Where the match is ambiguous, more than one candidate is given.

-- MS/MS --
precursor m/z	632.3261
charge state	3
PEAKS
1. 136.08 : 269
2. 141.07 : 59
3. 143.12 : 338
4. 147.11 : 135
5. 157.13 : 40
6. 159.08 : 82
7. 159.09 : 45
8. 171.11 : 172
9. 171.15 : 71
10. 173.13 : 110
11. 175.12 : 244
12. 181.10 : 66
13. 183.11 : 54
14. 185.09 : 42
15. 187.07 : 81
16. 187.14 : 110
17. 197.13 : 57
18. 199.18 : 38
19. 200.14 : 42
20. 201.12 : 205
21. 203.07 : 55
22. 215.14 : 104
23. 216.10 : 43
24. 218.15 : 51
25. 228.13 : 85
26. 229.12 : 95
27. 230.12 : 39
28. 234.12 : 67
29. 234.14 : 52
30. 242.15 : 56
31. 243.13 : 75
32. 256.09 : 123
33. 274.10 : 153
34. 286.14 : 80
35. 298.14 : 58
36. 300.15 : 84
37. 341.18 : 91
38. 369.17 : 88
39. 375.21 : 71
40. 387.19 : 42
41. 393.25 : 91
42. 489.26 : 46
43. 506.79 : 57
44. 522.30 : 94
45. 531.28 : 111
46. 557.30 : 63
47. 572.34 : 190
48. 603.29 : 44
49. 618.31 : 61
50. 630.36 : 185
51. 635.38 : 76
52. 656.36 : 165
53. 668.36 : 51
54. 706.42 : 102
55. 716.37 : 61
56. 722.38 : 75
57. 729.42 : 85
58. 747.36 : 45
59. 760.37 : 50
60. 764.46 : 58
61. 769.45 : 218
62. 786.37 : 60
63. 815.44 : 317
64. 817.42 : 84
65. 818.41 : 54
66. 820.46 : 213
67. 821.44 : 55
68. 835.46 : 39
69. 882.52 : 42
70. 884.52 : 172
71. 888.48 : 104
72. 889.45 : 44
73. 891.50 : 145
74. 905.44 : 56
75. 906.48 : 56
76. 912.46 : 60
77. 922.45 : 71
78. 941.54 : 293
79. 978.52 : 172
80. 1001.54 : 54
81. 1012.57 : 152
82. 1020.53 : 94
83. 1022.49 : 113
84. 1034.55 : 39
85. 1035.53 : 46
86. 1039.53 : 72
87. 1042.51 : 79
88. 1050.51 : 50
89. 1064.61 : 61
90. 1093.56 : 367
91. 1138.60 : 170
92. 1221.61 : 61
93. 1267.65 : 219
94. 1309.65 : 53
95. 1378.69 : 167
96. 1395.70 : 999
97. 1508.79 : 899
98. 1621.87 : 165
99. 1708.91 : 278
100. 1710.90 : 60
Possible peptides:
1. ADSLIQEVYYRPAVDR | 99%
Chemical formula: C84H131N23O27; Error: -1.1 ppm; Intensity explained: 36%; Backbone bonds with an ion: 10 of 15; Protein: GPI transamidase component GPI16 (SMACR_03365, A0A8S8ZTZ4); Residues: 459-474; Taxon: Sordaria macrospora; Observed mass: 1893.956 Da
Peak annotations: 136.08: imm(Y), 159.08: a2, 175.12: y1, 187.07: b2, 256.09: b3-H2O, 274.10: b3, 286.14: int AVD, 369.17: b4-H2O, 387.19: b4, 557.30: y5, 912.46: y15++, 1039.53: y8, 1138.60: y9, 1267.65: y10, 1378.69: y11-NH3, 1395.70: y11, 1508.79: y12, 1621.87: y13, 1708.91: y14

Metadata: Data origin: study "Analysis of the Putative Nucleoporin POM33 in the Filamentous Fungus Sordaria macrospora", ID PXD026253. The sample is from Sordaria macrospora. Mycelium grown 3 d in liquid BMM; anti-TagRFP-T immunoprecipitation on Protein G Dynabeads; SDS-PAGE, lanes cut into 4 pieces, tryptic in-gel digestion, C18 StageTips; nanoLC C18 94 min gradient, Q Exactive HF, top10 HCD DDA; MaxQuant LFQ. Proteins were proteolysed with trypsin. Run on Q Exactive HF. Multiply charged fragments may be listed at their singly charged m/z, since the data were charge-deconvoluted.